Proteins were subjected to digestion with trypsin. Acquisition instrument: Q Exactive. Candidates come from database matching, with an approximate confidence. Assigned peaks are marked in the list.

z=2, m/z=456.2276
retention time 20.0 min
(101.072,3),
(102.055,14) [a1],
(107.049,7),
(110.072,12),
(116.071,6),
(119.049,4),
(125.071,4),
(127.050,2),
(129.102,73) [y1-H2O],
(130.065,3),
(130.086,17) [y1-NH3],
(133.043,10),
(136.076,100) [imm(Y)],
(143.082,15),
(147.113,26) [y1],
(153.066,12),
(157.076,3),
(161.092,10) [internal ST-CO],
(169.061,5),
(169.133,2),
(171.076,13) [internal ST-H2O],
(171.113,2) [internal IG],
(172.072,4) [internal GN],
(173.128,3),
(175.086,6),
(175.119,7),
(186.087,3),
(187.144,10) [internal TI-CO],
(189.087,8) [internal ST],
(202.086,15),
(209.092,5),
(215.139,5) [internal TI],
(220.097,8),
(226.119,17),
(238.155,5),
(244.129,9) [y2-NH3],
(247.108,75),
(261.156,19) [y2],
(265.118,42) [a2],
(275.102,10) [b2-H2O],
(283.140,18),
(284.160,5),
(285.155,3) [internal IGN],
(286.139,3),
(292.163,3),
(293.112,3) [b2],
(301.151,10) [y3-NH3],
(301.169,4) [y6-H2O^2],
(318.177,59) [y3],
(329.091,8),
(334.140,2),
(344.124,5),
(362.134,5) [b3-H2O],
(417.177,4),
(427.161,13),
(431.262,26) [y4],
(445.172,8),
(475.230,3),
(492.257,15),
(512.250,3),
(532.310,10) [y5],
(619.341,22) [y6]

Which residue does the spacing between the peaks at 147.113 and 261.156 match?
Delta = 114.043; match: asparagine (N) (residue mass 114.043).

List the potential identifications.
EYSTIGNK, 99%

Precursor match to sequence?
The expected m/z is 456.2271, making the error +1.1 ppm.

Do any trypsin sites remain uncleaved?
None.